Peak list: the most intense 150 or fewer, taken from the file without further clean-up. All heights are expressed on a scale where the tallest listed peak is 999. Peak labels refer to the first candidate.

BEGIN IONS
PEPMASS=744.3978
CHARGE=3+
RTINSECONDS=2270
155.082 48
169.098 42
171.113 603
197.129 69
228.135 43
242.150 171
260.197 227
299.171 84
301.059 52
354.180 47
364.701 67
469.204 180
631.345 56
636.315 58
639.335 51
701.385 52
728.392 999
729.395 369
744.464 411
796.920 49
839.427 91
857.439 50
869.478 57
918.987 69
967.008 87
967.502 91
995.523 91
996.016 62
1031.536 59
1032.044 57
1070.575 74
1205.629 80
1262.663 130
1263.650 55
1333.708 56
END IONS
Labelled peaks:
int GP: 155.082
b2+: 171.113
int NL: 228.135
b3+: 242.150
y2+: 260.197
b4+: 299.171
y7++: 364.701
int PGAQD: 469.204
y6+: 631.345
b8+: 639.335
y7+: 728.392
y7+ M+1: 729.395
y15++: 796.920
y8-NH3+: 839.427
y19++: 967.008
y19++ M+1: 967.502
y20++: 995.523
y20++ M+1: 996.016
y10+: 1070.575
b14+: 1262.663
ID: GLAGPSGVSAHNLTLQPGAQDLK
Est. probability: 0.90
Runners-up: none in contention
Modifications: none | Chemical formula: C96H159N29O32 | Calculated monoisotopic mass: 2230.1706 Da | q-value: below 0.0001 | Species: Caulobacter vibrioides

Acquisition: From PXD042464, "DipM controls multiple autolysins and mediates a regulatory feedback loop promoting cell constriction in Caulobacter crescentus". Taxonomy: Caulobacter vibrioides. Protein digestion was performed with trypsin. Mass spectrometer: Q Exactive Plus. Fragmentation method: HCD.